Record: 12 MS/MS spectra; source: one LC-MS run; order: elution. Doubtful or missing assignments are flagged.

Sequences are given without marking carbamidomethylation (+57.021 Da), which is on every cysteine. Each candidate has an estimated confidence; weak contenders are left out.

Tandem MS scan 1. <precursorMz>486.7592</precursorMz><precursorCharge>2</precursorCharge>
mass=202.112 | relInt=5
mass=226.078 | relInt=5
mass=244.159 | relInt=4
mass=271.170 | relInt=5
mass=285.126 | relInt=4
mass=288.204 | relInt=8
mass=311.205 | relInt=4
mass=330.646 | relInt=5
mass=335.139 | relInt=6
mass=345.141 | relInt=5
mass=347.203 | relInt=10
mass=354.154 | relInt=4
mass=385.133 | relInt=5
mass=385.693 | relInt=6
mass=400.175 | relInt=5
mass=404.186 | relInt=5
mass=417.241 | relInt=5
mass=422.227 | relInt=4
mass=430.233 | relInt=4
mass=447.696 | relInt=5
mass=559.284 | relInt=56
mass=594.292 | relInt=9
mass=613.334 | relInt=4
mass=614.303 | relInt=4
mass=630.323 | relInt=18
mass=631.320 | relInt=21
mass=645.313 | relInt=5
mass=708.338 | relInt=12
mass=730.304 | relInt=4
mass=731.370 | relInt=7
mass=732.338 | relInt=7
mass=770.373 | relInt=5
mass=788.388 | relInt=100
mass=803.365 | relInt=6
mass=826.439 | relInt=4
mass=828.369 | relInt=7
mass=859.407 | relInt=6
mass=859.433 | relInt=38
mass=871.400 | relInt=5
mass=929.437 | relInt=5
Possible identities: unknown
Neutral mass: 971.504 Da

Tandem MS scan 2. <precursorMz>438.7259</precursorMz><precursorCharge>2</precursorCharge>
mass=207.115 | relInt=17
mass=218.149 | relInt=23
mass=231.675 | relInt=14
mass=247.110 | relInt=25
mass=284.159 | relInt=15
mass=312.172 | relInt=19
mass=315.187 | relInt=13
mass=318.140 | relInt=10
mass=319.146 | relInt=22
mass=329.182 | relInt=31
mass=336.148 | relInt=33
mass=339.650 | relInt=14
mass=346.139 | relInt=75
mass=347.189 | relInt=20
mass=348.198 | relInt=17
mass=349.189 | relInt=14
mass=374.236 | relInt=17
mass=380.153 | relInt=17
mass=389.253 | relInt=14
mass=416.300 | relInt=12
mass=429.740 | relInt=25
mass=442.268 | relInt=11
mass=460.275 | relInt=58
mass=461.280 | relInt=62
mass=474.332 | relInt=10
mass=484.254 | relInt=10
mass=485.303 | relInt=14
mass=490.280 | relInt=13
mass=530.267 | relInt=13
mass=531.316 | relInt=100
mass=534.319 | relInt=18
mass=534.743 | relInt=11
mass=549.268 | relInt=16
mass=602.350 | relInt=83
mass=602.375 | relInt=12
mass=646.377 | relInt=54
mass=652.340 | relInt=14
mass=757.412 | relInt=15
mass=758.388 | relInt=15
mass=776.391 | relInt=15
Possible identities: no confident match
Neutral mass: 875.437 Da

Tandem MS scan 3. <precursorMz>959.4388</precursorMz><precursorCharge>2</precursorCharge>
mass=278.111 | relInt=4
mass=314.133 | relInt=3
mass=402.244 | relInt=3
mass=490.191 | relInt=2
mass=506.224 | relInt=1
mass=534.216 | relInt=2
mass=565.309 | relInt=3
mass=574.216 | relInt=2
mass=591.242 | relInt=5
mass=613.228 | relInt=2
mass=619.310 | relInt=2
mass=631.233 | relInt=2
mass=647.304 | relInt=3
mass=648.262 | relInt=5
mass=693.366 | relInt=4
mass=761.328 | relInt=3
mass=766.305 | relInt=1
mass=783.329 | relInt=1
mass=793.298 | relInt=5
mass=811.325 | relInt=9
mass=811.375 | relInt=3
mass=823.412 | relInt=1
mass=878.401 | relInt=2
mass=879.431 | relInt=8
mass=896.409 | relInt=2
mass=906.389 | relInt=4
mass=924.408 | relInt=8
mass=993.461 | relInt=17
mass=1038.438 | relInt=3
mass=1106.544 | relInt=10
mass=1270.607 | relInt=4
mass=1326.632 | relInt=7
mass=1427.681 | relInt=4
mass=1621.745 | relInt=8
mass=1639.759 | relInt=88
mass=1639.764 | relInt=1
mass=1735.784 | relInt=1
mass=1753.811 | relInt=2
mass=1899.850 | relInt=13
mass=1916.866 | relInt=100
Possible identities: unassigned
Neutral mass: 1916.863 Da
A peptide near this m/z would explain some peaks: YNPDTGYLNGEQYNIR (2+, m/z 958.94): y3 402.244, b4 490.191, y4 565.309, b5 591.242, b6 648.262, y5 693.366, b7 811.325, y7 879.431, b8 924.408, y14 1639.764, y15 1753.811

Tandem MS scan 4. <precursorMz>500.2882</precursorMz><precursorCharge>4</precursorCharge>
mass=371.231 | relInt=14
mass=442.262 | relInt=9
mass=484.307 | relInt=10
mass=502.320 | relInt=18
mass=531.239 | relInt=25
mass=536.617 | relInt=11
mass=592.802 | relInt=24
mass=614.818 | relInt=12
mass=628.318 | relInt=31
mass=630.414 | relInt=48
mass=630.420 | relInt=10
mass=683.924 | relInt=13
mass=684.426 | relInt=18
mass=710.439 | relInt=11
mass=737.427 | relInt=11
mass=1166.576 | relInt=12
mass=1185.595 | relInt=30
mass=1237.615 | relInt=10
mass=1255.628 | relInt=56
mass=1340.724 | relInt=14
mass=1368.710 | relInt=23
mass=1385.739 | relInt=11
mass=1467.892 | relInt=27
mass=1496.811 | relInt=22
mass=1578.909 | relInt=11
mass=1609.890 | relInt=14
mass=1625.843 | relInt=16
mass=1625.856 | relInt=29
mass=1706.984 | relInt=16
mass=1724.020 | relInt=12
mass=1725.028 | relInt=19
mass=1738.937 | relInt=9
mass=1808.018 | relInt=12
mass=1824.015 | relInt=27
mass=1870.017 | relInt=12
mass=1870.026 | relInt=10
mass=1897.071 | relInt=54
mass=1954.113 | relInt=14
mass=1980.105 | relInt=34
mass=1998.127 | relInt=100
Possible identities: unassigned
Neutral mass: 1997.124 Da

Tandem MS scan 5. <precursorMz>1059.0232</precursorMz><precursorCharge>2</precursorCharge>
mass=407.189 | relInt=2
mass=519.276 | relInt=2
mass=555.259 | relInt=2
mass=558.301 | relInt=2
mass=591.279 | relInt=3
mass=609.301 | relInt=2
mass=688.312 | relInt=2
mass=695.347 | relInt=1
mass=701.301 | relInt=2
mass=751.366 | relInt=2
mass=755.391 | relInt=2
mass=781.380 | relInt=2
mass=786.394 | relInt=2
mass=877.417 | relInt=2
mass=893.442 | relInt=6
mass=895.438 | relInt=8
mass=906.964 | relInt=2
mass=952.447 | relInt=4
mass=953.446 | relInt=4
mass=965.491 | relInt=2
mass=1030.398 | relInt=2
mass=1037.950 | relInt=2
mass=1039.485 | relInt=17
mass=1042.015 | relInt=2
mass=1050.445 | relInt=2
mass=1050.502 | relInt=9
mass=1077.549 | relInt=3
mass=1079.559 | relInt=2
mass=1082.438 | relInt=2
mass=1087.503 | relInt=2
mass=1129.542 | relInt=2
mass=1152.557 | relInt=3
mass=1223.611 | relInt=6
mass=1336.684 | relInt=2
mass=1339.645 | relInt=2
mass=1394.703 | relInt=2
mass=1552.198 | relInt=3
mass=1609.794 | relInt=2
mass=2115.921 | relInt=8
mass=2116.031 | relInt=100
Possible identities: not identified
Neutral mass: 2116.032 Da
A peptide near this m/z would explain some peaks: TGFTTTNGIALSGGSENAYVR (2+, m/z 1058.52): b9 893.442, y9 952.447, y10 1039.485, y11 1152.557, y13 1336.684

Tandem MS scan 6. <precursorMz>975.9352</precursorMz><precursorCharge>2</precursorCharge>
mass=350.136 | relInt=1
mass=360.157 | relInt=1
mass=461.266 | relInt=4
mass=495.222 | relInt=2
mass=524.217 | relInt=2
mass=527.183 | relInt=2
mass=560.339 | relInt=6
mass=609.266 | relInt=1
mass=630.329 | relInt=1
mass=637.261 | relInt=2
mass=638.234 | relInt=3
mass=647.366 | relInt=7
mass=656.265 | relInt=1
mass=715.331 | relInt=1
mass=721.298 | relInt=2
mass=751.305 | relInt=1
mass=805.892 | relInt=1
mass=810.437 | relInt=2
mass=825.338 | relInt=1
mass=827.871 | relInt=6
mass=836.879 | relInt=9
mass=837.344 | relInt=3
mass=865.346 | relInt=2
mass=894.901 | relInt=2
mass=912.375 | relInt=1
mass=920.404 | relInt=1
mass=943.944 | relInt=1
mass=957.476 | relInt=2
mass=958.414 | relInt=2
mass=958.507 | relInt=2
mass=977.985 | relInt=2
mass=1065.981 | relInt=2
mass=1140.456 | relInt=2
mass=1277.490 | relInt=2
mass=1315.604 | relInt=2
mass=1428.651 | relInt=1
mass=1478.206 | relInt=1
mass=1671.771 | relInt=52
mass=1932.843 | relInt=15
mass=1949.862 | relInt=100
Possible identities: unassigned
Neutral mass: 1949.856 Da
A peptide near this m/z would explain some peaks: YDPFNNNQM(ox)YSVNSIK (2+, m/z 975.43): y5 560.339, b5 637.261, b6 751.305, y7 810.437, b7 865.346, y8 957.476, y14 1671.771

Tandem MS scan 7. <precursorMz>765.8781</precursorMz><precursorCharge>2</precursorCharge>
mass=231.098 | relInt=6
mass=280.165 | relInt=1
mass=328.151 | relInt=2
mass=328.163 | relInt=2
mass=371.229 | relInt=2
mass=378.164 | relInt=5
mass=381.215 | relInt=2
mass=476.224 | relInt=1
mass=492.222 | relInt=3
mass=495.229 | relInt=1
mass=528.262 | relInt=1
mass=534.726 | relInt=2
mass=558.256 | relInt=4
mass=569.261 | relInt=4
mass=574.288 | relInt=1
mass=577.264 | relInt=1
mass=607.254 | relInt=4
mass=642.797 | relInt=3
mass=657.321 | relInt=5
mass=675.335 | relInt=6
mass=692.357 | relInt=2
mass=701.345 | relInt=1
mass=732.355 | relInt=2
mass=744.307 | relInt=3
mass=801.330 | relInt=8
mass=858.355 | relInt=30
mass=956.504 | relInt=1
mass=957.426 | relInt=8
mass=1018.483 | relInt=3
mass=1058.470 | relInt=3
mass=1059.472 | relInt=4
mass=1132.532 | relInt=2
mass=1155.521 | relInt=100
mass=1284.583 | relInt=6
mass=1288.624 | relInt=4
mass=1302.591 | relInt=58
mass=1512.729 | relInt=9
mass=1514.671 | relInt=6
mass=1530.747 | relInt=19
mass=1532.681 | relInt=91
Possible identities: unidentified
Neutral mass: 1529.742 Da

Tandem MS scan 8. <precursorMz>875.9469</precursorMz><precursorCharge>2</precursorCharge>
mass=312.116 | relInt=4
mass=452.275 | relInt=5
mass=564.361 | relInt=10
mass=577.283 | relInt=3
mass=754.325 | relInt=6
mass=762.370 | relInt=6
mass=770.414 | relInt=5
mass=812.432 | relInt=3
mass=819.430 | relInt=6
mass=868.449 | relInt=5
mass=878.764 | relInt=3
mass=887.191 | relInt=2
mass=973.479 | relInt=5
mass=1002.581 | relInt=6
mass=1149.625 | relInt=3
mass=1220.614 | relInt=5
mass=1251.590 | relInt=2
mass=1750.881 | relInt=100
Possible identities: no peptide assigned
Neutral mass: 1749.879 Da

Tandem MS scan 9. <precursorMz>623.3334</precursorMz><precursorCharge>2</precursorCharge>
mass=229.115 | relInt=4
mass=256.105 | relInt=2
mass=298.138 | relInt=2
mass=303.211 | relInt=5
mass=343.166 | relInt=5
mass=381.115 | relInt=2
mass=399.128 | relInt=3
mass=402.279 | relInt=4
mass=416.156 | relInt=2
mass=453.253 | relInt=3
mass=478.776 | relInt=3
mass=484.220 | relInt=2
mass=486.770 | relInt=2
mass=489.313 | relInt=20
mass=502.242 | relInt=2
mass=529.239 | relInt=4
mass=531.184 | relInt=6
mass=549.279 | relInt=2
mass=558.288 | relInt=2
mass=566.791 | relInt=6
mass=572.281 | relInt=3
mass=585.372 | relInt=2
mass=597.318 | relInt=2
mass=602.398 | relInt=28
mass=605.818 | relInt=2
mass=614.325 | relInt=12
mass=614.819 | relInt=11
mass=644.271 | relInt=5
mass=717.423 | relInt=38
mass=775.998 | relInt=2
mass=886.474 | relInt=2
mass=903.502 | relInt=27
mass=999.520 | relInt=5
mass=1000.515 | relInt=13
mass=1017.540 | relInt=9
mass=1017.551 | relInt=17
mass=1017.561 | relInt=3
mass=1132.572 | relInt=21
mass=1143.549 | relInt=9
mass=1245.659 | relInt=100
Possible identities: unknown
Neutral mass: 1244.652 Da

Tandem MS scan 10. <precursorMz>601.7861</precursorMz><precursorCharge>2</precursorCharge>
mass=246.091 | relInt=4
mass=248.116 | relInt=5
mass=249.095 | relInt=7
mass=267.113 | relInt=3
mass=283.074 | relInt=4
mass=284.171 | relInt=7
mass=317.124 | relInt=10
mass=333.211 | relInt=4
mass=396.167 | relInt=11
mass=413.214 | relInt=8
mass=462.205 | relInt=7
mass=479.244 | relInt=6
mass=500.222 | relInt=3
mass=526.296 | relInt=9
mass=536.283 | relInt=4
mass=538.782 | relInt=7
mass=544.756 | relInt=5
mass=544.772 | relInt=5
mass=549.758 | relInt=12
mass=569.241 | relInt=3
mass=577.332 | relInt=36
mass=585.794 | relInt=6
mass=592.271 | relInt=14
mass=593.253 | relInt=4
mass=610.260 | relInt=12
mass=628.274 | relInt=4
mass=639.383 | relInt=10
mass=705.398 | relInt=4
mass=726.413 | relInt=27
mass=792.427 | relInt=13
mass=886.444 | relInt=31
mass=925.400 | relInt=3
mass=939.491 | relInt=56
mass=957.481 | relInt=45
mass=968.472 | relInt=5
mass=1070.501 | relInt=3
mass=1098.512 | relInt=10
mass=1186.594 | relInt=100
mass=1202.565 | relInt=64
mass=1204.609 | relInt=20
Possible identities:
1. DM(ox)DWIIEHK (low)
Neutral mass: 1201.558 Da
Fragment assignments:
284.171: y2
413.214: y3
526.296: y4
639.383: y5
1070.501: y8-NH3

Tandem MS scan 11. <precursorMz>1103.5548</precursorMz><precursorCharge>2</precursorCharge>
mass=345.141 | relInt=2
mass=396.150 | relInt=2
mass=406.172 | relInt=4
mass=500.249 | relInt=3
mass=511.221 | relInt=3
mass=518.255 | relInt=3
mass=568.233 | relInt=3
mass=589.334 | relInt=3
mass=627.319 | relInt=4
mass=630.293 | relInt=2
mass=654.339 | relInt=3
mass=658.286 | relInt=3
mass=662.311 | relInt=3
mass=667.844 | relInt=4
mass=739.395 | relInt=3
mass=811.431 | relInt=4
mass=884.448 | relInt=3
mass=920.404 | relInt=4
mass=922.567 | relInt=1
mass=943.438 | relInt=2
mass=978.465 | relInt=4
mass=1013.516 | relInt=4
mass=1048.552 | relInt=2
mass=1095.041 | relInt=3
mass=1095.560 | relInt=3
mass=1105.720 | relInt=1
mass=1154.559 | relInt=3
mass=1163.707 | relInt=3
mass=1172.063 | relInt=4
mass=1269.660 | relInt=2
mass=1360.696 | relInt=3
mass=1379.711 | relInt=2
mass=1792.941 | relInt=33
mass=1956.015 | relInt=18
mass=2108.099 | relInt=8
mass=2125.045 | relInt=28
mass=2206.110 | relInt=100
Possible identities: no confident match
Neutral mass: 2205.095 Da

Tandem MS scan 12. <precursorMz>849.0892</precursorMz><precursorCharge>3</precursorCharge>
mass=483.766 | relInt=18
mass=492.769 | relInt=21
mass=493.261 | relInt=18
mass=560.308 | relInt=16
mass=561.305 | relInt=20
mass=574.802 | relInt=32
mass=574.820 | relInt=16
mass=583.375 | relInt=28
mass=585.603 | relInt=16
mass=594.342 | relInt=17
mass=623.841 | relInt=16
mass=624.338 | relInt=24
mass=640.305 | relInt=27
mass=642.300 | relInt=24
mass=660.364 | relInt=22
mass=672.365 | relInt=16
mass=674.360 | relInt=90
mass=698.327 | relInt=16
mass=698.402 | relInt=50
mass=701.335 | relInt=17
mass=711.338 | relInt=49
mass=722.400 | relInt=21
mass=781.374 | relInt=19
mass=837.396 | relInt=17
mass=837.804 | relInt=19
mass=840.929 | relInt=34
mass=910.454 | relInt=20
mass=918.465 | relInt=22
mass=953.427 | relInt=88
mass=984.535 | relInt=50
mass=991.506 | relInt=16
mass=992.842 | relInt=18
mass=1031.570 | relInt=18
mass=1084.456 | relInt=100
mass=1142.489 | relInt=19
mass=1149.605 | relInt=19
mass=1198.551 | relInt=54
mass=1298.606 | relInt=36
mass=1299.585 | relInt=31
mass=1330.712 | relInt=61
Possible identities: no confident match
Neutral mass: 2544.246 Da

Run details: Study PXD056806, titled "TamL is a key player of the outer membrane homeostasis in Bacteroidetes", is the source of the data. The sample analysed here came from Flavobacterium johnsoniae. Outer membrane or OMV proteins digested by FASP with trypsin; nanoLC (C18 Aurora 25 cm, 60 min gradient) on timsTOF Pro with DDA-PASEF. Experimental condition: medium: CYE medium. The protein sample was treated with trypsin for digestion. Spectra from timsTOF Pro.